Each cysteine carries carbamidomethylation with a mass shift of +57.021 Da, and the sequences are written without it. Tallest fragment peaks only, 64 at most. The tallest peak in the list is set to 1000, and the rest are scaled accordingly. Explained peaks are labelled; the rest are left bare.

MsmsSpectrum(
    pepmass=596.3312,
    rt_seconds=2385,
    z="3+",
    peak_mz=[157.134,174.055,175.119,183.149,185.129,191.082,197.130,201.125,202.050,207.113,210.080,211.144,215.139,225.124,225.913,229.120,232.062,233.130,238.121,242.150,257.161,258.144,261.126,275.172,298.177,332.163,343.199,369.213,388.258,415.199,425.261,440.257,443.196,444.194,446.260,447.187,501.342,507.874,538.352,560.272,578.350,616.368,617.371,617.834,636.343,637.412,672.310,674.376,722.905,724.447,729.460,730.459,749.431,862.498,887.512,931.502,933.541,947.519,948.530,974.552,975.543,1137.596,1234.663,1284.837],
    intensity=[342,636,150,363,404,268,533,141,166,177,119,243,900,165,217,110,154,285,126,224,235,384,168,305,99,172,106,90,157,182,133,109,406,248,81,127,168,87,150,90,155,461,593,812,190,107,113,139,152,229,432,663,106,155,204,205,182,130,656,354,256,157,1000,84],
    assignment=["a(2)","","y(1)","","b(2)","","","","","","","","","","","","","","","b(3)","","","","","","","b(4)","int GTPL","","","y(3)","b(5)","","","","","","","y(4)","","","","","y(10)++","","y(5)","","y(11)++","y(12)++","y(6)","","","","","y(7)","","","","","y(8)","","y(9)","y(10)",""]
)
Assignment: IAGTPLPYSYSVLLHR, probability 0.90
Mods: none
Monoisotopic mass: 1785.9778 Da
Intensity explained: 29%
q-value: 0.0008
Precursor neutral mass: 1785.972 Da
Order not shown by the fragments: I1-A2, L14-H15

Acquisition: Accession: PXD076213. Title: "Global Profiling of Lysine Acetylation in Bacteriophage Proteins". The study profiles lysine acetylation across the proteome of the Acinetobacter baumannii phage vB_AbaM_DLP3. It compares purified phage particles with phage-infected host cells sampled 15 minutes after infection, and tests several protein solubilisation methods (urea, RapiGest, deoxycholate) to improve coverage. Proteins were cut into peptides with trypsin. Setup: Q Exactive HF, HCD.